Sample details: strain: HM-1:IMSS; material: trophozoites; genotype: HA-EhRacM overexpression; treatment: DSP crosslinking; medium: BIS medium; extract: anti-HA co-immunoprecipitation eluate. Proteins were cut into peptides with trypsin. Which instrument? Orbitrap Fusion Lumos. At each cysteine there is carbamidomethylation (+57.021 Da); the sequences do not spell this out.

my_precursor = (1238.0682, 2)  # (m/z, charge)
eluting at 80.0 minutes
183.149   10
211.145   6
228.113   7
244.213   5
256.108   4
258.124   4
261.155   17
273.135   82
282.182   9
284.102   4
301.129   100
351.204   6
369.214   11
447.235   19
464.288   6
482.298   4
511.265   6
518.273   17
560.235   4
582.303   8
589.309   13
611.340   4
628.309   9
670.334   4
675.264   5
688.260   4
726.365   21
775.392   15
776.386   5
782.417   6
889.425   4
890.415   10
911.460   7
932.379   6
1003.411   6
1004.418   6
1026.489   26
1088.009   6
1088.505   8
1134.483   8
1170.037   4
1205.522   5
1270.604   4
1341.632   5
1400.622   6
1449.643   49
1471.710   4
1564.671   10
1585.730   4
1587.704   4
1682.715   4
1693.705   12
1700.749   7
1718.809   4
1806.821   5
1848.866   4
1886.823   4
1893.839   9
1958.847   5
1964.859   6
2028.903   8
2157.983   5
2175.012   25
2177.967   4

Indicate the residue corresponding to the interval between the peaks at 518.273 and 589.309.
The observed gap, 71.036, agrees with the residue mass of alanine (A), 71.037.

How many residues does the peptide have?
21 residues long.

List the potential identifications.
HYPIASIEDPFAEDDWAAWNK (very strong)

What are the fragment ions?
* 183.149 = internal PI-28
* 211.145 = internal PI
* 258.124 = internal WA
* 261.155 = y2
* 273.135 = a2
* 282.182 = internal PIA
* 301.129 = b2
* 369.214 = internal PIAS
* 447.235 = y3
* 482.298 = internal PIASI
* 511.265 = b4
* 518.273 = y4
* 560.235 = internal PFAED
* 582.303 = b5
* 589.309 = y5
* 611.340 = internal PIASIE
* 675.264 = internal PFAEDD
* 775.392 = y6
* 782.417 = b7
* 890.415 = y7
* 911.460 = b8
* 1026.489 = b9
* 1088.009 = y19(2+)
* 1088.505 = y19(2+) 13C
* 1134.483 = y9
* 1205.522 = y10
* 1270.604 = b11
* 1341.632 = b12
* 1449.643 = y12
* 1564.671 = y13
* 1585.730 = b14
* 1682.715 = b15-18
* 1693.705 = y14
* 1700.749 = b15
* 1806.821 = y15
* 1886.823 = b16
* 1893.839 = y16
* 1964.859 = y17
* 2028.903 = b18
* 2157.983 = y19-17
* 2175.012 = y19

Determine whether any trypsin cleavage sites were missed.
None.

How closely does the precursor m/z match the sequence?
Theory gives m/z 1238.0662; the error is then +1.6 ppm.

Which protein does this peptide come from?
Enolase 1 (ENO, P51555), residues 289 to 309.

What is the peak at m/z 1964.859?
At m/z 1964.859 the ion is y17, which denotes the last 17 residues (ASIEDPFAEDDWAAWNK), charge 1+.